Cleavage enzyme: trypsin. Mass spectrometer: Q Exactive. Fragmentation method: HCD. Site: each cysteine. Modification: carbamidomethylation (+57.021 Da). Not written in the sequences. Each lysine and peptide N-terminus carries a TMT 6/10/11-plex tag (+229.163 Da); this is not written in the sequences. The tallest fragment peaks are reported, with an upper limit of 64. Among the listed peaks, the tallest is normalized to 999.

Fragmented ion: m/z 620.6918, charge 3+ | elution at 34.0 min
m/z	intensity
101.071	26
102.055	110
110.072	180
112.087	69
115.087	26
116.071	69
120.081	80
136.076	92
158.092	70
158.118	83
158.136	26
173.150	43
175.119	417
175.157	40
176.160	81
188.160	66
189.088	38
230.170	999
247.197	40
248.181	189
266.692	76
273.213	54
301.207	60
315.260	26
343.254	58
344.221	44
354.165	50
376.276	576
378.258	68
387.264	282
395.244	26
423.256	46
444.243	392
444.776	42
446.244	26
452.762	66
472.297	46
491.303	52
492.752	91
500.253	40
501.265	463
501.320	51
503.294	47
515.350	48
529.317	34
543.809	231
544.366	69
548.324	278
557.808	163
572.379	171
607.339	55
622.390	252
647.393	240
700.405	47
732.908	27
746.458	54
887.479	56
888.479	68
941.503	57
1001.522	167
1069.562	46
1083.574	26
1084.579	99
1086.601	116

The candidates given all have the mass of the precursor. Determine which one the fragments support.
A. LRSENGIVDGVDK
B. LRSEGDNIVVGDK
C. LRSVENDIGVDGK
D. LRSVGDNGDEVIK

(B)

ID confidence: confident
Assignments:
102.055: Imm-E
112.087: Imm-R-NH3
230.170: whole tag
315.260: a_1
343.254: b_1
376.276: y_1
444.243: b_6++
491.303: y_2
492.752: b_7-NH3++
501.265: b_7++
548.324: y_3
557.808: b_8++
607.339: b_9++
647.393: y_4
746.458: y_5
887.479: b_6
1001.522: b_7